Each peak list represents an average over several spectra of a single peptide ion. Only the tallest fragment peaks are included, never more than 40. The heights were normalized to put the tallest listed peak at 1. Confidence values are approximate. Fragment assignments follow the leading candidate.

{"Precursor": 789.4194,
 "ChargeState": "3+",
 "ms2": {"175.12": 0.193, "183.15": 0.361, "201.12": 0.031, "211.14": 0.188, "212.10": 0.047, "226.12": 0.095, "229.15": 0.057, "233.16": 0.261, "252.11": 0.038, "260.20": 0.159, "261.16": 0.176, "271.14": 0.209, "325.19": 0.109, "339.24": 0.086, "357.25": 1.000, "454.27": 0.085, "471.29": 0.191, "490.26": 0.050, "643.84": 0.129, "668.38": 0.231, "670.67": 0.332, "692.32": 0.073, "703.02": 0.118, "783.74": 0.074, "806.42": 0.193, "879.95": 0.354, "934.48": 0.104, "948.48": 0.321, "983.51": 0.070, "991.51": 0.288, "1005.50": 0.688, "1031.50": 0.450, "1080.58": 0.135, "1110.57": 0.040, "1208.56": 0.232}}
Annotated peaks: {"183.15": "PL-CO internal", "211.14": "PL internal", "212.10": "NP internal", "233.16": "a2", "252.11": "HN internal", "260.20": "y2", "261.16": "b2", "325.19": "NPL internal", "339.24": "y3-H2O", "357.25": "y3", "454.27": "y4-NH3", "471.29": "y4", "643.84": "b10++", "668.38": "y11++", "692.32": "b5", "783.74": "prec-NH3+++", "806.42": "b13++", "879.95": "b14++", "948.48": "b15++", "1005.50": "b16++", "1031.50": "b8", "1080.58": "y9", "1110.57": "b18++"}
Sequences that fit:
1. FIC[+57.0215]DRPLEVRPVEFHNPLK (confidence 99%)
PTMs: carbamidomethylation on C3; Bonds covered: 10 of 18; Taxon: Escherichia coli

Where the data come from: Sample from Escherichia coli. Fragmentation was carried out by HCD.